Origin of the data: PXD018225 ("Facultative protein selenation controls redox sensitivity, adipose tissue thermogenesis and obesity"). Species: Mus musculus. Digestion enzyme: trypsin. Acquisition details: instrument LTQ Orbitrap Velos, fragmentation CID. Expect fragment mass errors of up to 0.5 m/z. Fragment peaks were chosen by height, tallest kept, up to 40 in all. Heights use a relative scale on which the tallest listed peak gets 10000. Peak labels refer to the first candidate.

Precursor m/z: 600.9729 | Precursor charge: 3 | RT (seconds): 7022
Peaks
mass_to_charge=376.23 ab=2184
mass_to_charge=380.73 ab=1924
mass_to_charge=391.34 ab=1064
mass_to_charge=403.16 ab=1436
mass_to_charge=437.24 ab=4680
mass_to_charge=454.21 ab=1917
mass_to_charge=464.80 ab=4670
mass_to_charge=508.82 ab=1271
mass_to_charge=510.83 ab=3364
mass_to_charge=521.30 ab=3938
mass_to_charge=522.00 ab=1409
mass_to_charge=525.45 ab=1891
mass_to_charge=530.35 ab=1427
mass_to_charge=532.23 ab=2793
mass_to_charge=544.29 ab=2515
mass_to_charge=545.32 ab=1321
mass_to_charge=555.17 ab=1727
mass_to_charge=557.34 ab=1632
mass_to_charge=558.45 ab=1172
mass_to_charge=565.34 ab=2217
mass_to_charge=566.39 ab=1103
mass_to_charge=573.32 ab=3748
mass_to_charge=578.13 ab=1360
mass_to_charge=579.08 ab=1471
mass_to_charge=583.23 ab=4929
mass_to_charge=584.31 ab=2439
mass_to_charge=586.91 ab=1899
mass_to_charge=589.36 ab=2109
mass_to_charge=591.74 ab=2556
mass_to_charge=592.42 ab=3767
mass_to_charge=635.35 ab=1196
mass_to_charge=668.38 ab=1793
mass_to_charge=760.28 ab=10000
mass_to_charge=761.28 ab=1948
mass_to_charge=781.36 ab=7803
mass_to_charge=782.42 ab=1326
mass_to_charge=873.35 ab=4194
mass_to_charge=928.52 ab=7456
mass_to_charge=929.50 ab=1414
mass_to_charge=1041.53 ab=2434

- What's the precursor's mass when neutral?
  By the relation M = (m/z − 1.00728) × 3, M is 1799.897 Da.

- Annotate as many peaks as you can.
  y5^2 380.73
y3 403.16
y6^2 437.24
b5^2 464.80
y7^2 510.83
b6^2 521.30
y4 532.23
b7^2 635.35
b3 668.38
y5 760.28
y5+i 761.28
b4 781.36
b4+i 782.42
y6 873.35
b5 928.52
b5+i 929.50
b6 1041.53

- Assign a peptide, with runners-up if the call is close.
  [TMT6plex]-LPC[Nethylmaleimide]IFIC[Nethylmaleimide]ENNR
Posterior probability: 99%

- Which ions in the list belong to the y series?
  y3, y4, y5, y6 and y7.

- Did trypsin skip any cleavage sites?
  No missed cleavages.

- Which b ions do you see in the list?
  b3, b4, b5, b6 and b7.

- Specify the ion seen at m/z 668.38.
  For m/z 668.38, the assignment is b3: the first 3 residues (LPC), charge 1+.